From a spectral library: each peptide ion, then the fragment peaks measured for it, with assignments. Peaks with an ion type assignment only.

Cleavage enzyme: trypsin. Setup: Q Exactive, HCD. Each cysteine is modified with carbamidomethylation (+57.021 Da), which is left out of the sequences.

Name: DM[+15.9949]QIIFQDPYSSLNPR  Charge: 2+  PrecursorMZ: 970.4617
1) 136.076/48 (Y immonium)
2) 175.119/27 (y1)
3) 199.072/11 (b2-64)
4) 263.069/43 (b2)
5) 272.172/25 (y2)
6) 327.130/17 (b3-64)
7) 391.128/79 (b3)
8) 476.217/22 (a4)
9) 504.212/42 (b4)
10) 933.478/100 (y8)
11) 1048.505/18 (y9)
12) 1176.564/17 (y10)
13) 1323.633/49 (y11)
14) 1436.721/29 (y12)
15) 1437.720/37 (y12 iso1)
Match probability: 99%

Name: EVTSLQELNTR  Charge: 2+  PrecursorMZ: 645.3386
1) 101.071/8 (Q immonium)
2) 102.055/13 (a1)
3) 161.092/10 (TS-28 internal)
4) 171.076/12 (TS-18 internal)
5) 175.119/14 (y1)
6) 189.086/9 (TS internal)
7) 201.123/100 (a2)
8) 211.107/17 (b2-18)
9) 229.118/32 (b2)
10) 242.149/9 (LQ internal)
11) 243.133/4 (EL internal)
12) 258.108/6 (QE internal)
13) 276.166/8 (y2)
14) 312.155/20 (b3-18)
15) 330.166/5 (b3)
16) 353.182/4 (LQE-18 internal)
17) 371.192/5 (LQE internal)
18) 371.695/6 (y6-18(2+))
19) 373.183/5 (y3-17)
20) 380.700/4 (y6(2+))
21) 390.208/21 (y3)
22) 399.187/14 (b4-18)
23) 503.293/32 (y4)
24) 512.270/4 (b5-18)
25) 632.335/42 (y5)
26) 742.383/9 (y6-18)
27) 743.366/14 (y6-17)
28) 760.393/76 (y6)
29) 873.478/32 (y7)
30) 960.509/35 (y8)
31) 1061.557/51 (y9)
Match probability: 99%

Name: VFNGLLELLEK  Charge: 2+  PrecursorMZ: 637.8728
1) 102.055/1 (E immonium)
2) 120.081/100 (F immonium)
3) 129.102/5 (y1-18)
4) 130.086/3 (y1-17)
5) 147.113/8 (y1)
6) 172.072/7 (NG internal)
7) 199.181/2 (LL-28 internal)
8) 215.139/3 (LE-28 internal)
9) 219.149/83 (a2)
10) 227.175/3 (LL internal)
11) 243.134/9 (LE internal)
12) 247.144/22 (b2)
13) 258.145/6 (y2-18)
14) 262.119/9 (FN internal)
15) 276.155/10 (y2)
16) 284.197/2 (GLL internal)
17) 285.156/12 (NGL internal)
18) 319.140/5 (FNG internal)
19) 356.218/9 (LLE internal)
20) 361.187/2 (b3)
21) 389.239/11 (y3)
22) 398.240/3 (NGLL internal)
23) 413.240/2 (GLLE internal)
24) 418.208/3 (b4)
25) 432.225/2 (FNGL internal)
26) 469.301/2 (LLEL internal)
27) 485.259/2 (ELLE internal)
28) 502.323/14 (y4)
29) 613.354/2 (y5-18)
30) 631.366/12 (y5)
31) 744.450/24 (y6)
32) 857.533/6 (y7)
33) 914.555/18 (y8)
34) 1011.572/6 (y9-17)
35) 1028.598/32 (y9)
36) 1158.643/4 (y10-17)
37) 1175.668/6 (y10)
Match probability: 99%